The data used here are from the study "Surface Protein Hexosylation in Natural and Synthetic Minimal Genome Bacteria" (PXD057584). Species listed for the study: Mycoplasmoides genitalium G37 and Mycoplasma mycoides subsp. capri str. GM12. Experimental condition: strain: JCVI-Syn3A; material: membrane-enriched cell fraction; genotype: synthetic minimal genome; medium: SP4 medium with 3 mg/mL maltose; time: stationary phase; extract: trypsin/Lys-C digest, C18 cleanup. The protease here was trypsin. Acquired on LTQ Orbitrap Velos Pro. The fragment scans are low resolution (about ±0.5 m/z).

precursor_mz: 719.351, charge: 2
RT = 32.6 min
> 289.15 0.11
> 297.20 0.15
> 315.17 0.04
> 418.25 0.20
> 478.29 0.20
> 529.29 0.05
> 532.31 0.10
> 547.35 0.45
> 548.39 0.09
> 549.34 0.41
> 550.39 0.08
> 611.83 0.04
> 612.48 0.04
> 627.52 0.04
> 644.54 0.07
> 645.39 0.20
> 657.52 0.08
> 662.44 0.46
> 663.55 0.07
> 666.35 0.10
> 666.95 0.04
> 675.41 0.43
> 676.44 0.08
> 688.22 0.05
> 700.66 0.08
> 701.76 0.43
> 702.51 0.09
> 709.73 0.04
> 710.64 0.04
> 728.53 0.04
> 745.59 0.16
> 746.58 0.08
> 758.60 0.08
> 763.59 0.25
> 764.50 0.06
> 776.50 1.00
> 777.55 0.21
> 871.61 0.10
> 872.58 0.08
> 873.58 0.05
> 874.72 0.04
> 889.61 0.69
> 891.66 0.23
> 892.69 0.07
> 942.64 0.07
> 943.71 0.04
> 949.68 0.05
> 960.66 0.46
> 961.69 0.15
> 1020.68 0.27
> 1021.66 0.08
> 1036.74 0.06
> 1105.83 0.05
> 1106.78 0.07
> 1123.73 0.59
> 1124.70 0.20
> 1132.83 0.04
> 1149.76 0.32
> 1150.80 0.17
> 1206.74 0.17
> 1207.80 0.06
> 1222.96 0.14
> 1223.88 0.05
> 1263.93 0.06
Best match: [Carbamidomethyl]-ASVYALTQEEGGR
Confidence in the match: 70%
Lower-ranked matches: none
Observed mass: 1436.687 Da
Marked peaks: 289.15 y(3) | 297.20 b(3)-18 | 315.17 b(3) | 418.25 y(4) | 478.29 b(4) | 529.29 y(5)-18 | 547.35 y(5) | 548.39 y(5) iso1 | 549.34 b(5) | 550.39 b(5) iso1 | 644.54 b(6)-18 | 657.52 y(6)-18 | 662.44 b(6) | 663.55 b(6) iso1 | 675.41 y(6) | 676.44 y(6) iso1 | 745.59 b(7)-18 | 746.58 b(7)-18 iso1 | 758.60 y(7)-18 | 763.59 b(7) | 764.50 b(7) iso1 | 776.50 y(7) | 777.55 y(7) iso1 | 871.61 y(8)-18 | 889.61 y(8) | 891.66 b(8) | 892.69 b(8) iso1 | 942.64 y(9)-18 | 960.66 y(9) | 961.69 y(9) iso1 | 1020.68 b(9) | 1021.66 b(9) iso1 | 1105.83 y(10)-18 | 1106.78 y(10)-17 | 1123.73 y(10) | 1124.70 y(10) iso1 | 1149.76 b(10) | 1150.80 b(10) iso1 | 1206.74 b(11) | 1207.80 b(11) iso1 | 1222.96 y(11) | 1223.88 y(11) iso1 | 1263.93 b(12)